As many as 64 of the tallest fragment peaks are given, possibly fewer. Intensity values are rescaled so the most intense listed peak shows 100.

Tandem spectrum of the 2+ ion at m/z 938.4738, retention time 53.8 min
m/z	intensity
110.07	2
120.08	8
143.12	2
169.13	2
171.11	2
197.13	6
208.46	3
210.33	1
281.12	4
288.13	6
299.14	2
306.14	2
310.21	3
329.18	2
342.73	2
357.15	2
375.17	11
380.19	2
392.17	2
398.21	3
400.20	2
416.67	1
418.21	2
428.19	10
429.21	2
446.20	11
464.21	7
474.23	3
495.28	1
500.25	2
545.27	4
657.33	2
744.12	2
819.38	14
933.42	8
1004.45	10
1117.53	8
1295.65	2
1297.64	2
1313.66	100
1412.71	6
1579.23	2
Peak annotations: 120.08 -> imm F, 143.12 -> internal AV-CO, 169.13 -> internal VP-CO, 171.11 -> internal AV, 197.13 -> internal VP, 288.13 -> b3-H2O+, 306.14 -> b3+, 310.21 -> internal PVL, 375.17 -> b4-H2O+, 392.17 -> y3+, 446.20 -> b5-H2O+, 464.21 -> b5+, 545.27 -> b6-H2O+, 657.33 -> y13++, 819.38 -> y8+, 933.42 -> y9+, 1004.45 -> y10+, 1117.53 -> y11+, 1295.65 -> y13-H2O+, 1313.66 -> y13+, 1412.71 -> y14+
Candidate sequences:
- ASFSAVPVLANPAATSGC[+57.0215]R | good, 90%
Mods: carbamidomethylation on C18 | Chemical formula: C80H130N24O26S | Theoretical neutral mass: 1874.9309 Da | Matched intensity: 81% | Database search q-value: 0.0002 | Protein's organism: Homo sapiens | Measured neutral mass: 1874.933 Da

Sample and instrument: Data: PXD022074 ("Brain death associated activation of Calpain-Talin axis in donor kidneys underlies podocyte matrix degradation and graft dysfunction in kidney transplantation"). The sample under study is from Homo sapiens. For digestion, trypsin was used. Acquired on Q Exactive HF.